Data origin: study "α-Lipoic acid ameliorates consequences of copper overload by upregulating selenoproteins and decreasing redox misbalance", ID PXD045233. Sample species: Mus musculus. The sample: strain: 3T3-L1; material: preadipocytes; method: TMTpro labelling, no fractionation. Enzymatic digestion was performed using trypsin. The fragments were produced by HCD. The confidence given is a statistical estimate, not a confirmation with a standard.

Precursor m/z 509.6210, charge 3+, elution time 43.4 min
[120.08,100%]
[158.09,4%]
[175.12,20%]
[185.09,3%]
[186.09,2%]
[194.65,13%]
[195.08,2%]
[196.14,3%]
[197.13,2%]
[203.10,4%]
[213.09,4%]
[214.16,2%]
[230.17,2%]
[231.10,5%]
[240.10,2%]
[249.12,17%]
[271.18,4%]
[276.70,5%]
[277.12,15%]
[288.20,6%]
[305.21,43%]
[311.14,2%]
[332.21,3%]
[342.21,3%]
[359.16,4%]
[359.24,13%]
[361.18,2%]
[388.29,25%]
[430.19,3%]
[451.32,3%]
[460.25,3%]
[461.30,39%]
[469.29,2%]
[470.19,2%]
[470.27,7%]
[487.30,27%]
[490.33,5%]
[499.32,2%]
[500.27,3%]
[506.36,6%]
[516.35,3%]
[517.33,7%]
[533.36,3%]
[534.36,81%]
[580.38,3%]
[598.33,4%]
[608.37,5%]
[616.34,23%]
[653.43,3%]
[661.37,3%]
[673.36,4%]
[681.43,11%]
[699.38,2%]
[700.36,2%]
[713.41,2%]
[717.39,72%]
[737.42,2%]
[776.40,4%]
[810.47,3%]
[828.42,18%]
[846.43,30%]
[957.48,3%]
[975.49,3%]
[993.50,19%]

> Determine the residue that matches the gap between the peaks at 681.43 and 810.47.
Difference 129.04, in line with glutamate (E) (residue mass 129.04).

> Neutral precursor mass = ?
Neutral mass = 3 × (m/z − 1.00728) = 1525.841 Da.

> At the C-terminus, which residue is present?
Residue: arginine (R).

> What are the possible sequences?
TK(tmtpro)FETEQALR, 99%

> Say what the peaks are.
120.08 -> immonium F, 158.09 -> y1-NH3, 175.12 -> y1, 203.10 -> int(ET-CO), 213.09 -> int(ET-H2O), 231.10 -> int(ET), 249.12 -> int(FE-CO), 271.18 -> y2-NH3, 277.12 -> int(FE), 288.20 -> y2, 305.21 -> whole tag, 332.21 -> b3-H2O²⁺, 342.21 -> y3-NH3, 359.16 -> int(TEQ), 359.24 -> y3, 430.19 -> int(TEQA), 469.29 -> y4-H2O, 470.27 -> y4-NH3, 487.30 -> y4, 506.36 -> a2, 516.35 -> b2-H2O, 517.33 -> b2-NH3, 534.36 -> b2, 580.38 -> int(K(tmtpro)F), 598.33 -> y5-H2O, 616.34 -> y5, 653.43 -> a3, 681.43 -> b3, 699.38 -> y6-H2O, 700.36 -> y6-NH3, 713.41 -> y9²⁺, 717.39 -> y6, 810.47 -> b4, 828.42 -> y7-H2O, 846.43 -> y7, 975.49 -> y8-H2O, 993.50 -> y8

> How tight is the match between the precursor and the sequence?
A theoretical m/z of 509.6214 puts the error at -0.9 ppm.

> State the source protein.
Keratin, type I cytoskeletal 17 (Krt17, Q9QWL7), residues 171 to 180; it is shared, with other genes numbering 1.

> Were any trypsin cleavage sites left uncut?
Yes, 1; the enzyme did not cut after K2.

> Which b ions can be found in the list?
b2, b3 and b4.